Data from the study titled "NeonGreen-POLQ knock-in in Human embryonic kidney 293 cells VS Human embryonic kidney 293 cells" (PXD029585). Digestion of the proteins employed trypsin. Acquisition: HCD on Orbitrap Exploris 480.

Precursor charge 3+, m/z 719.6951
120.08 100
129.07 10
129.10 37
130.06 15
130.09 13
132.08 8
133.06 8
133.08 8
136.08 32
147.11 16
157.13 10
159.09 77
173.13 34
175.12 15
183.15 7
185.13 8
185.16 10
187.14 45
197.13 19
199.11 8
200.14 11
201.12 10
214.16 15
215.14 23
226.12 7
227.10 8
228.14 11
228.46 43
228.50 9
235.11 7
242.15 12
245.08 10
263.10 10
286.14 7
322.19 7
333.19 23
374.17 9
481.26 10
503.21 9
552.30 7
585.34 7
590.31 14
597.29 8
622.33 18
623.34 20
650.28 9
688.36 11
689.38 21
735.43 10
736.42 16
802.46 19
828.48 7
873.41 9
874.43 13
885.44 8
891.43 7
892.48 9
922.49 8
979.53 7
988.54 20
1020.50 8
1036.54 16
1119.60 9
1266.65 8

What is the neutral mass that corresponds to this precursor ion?
The calculation (m/z − 1.00728) × 3 returns 2156.063 Da.

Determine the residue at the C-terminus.
K (lysine).

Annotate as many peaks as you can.
147.11 is y1 | 590.31 is y5 | 689.38 is y6 | 802.46 is y7 | 988.54 is y8 | 1119.60 is y9 | 1266.65 is y10 | 242.15 is b2 | 891.43 is b7 | 129.10 is y1-H2O | 130.09 is y1-NH3 | 597.29 is b5-H2O | 873.41 is b7-H2O | 1020.50 is b8-H2O | 214.16 is a2 | 503.21 is internal PEFE | 650.28 is internal PEFEF | 120.08 is imm F | 159.09 is imm W

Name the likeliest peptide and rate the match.
QLFPEFEFMWLVDEAKK (confidence 0.99)

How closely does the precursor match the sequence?
Error in ppm: -0.8 (calculated m/z 719.6957).

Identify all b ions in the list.
b2 and b7.